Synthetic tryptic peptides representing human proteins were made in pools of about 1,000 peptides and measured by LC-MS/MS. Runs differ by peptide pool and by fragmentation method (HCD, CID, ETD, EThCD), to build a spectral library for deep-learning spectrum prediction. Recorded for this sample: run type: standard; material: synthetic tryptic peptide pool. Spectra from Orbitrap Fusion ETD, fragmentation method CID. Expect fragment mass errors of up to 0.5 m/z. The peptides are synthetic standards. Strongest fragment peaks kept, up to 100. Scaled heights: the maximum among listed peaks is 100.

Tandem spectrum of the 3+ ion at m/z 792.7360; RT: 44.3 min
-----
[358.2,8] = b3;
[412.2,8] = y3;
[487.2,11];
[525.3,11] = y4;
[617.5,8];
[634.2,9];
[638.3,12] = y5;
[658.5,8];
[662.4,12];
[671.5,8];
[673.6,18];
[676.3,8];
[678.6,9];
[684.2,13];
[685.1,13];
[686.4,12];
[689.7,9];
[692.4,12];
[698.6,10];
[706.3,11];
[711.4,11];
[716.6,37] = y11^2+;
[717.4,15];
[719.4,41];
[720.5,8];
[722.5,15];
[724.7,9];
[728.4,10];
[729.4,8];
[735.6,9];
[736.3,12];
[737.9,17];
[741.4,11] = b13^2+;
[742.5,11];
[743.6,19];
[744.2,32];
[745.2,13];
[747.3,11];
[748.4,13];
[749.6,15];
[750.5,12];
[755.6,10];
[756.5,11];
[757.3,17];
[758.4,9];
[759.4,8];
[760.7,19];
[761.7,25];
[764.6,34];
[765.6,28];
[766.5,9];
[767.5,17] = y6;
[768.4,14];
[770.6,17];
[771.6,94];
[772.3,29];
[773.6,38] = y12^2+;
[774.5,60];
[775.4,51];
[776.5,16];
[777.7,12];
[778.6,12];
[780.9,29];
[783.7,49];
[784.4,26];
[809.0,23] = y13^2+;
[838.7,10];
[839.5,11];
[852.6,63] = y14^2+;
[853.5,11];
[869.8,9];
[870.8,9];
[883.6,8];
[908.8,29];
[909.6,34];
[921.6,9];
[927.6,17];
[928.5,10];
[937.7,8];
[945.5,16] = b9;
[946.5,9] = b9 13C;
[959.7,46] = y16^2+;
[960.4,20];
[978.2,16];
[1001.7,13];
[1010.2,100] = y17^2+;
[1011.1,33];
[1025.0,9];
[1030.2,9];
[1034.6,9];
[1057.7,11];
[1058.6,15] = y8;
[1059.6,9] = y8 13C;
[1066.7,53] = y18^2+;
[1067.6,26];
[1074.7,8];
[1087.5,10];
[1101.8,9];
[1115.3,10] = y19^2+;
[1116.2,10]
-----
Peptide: FPITTLSANPEM(+15.99)YQELLQHK (prob. 0.99)
Calculated mass: 2375.1831 Da
Error: +1.3 ppm
Explained intensity: 26%
Bond coverage: 14 of 19
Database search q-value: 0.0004
Observed mass: 2375.186 Da